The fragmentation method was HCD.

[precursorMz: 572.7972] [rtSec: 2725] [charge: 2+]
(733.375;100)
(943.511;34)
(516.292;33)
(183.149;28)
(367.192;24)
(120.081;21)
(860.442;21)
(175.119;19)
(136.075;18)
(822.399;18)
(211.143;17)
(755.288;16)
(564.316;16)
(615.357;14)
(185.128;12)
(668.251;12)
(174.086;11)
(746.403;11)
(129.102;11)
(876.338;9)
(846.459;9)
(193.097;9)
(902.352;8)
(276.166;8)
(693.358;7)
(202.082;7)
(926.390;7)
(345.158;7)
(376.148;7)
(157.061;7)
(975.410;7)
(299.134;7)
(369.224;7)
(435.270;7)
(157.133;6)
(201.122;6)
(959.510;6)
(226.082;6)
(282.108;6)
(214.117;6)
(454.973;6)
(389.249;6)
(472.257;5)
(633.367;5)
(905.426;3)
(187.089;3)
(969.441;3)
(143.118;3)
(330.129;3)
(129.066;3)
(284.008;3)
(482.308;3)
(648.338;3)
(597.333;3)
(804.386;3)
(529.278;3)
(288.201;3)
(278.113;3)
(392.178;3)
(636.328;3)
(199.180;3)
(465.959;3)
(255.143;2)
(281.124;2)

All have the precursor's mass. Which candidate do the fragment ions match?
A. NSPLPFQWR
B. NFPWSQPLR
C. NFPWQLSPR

The answer is NSPLPFQWR, option A. Matched b and y ions: 9 for A, 2 for B and 1 for C.

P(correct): 99%
Peak labels: 175.119 y1, 636.328 y4, 733.375 y5, 367.192 y5^2, 846.459 y6, 943.511 y7, 472.257 y7^2, 202.082 b2, 299.134 b3, 281.124 b3-H2O, 282.108 b3-NH3, 174.086 a2, 120.081 immonium F